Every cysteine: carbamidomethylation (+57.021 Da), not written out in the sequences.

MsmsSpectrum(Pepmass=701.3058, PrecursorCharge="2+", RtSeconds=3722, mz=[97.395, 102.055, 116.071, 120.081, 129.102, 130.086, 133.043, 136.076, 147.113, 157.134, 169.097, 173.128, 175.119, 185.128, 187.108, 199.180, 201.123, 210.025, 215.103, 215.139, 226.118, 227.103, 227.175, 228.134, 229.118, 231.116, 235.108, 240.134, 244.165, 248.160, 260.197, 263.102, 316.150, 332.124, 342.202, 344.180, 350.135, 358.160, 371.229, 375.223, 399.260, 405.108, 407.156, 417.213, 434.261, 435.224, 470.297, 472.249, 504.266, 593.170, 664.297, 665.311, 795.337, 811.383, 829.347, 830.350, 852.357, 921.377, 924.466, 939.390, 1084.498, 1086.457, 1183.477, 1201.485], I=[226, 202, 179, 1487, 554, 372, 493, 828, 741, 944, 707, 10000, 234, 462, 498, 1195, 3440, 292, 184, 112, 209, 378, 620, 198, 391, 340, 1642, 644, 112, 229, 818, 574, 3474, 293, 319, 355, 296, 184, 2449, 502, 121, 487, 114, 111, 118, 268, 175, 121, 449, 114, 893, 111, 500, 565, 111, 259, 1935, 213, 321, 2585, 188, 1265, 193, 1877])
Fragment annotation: 147.113 is y1 | 260.197 is y2 | 375.223 is y3 | 504.266 is y4 | 664.297 is y5 | 795.337 is y6 | 852.357 is y7 | 939.390 is y8 | 1086.457 is y9 | 1201.485 is y10 | 201.123 is b2 | 316.150 is b3 | 129.102 is y1-H2O | 130.086 is y1-NH3 | 921.377 is y8-H2O | 1183.477 is y10-H2O | 173.128 is a2 | 229.118 is internal-LD | 235.108 is internal-FS | 263.102 is internal-DF | 332.124 is internal-DFS-H2O | 350.135 is internal-DFS | 358.160 is internal-EDL | 405.108 is internal-CED | 407.156 is internal-DFSG | 102.055 is imm. E | 120.081 is imm. F | 133.043 is imm. C(cam)
First choice: SLDFSGMCEDLK
Conf.: 0.99
Modified residues: only the fixed ones; Molecular formula: C58H92N14O22S2; Calculated monoisotopic mass: 1400.5952 Da; Error: +1.3 ppm; Matched intensity: 72%; Backbone bonds with an ion: 10 of 11; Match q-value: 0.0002; Protein: aspartate transaminase (PLOB_00016960, A0ABN8R983); Protein's organism: Porites lobata; Order taken from the database: S1-L2

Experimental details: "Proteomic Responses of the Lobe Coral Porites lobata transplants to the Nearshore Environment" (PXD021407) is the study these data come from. The sample under study is from Porites lobata. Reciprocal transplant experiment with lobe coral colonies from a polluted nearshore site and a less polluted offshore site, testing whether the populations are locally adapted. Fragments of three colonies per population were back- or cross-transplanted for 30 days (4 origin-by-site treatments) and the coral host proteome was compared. Coral host S9 fraction in 6 M urea, centrifuged to remove zooxanthellae; reduced, alkylated, trypsin-digested; nanoLC C18 (5-35% acetonitrile, 90 min) on Q Exactive, top-20 DDA, triplicate injections, QC every 5th injection. Sample details: material: coral fragment; extract: host S9 post-mitochondrial protein fraction, tryptic digest. Protease: trypsin. Mass spectrometer Q Exactive, fragmentation HCD.